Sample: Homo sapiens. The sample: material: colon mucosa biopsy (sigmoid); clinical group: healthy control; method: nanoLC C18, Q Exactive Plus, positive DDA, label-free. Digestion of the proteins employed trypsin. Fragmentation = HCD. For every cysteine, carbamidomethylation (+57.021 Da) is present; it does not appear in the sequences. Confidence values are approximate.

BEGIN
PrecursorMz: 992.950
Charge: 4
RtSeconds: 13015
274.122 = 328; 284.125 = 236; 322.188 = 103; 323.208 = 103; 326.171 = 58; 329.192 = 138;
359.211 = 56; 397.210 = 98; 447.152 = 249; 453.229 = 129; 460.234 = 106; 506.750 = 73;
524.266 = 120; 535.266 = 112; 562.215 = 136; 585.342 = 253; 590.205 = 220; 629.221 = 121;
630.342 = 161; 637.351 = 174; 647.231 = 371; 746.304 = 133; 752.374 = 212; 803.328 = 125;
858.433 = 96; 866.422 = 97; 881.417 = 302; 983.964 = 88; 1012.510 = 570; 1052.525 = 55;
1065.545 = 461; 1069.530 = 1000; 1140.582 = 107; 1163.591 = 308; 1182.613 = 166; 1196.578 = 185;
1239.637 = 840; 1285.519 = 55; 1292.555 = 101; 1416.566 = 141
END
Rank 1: MAAISESNINLCGSHCGVSIGEDGPSQMALEDLAMFR with an M+1 precursor
Conf.: favoured, 80%
Alternative assignments: none found
Observed mass: 3967.771 Da (M+1 peak)
Ion assignments: b3 at 274.122, y2 at 322.188, y3 at 453.229, y4 at 524.266, y5 at 637.351, y6 at 752.374, y7 at 881.417, y9 at 1065.545, y10 at 1196.578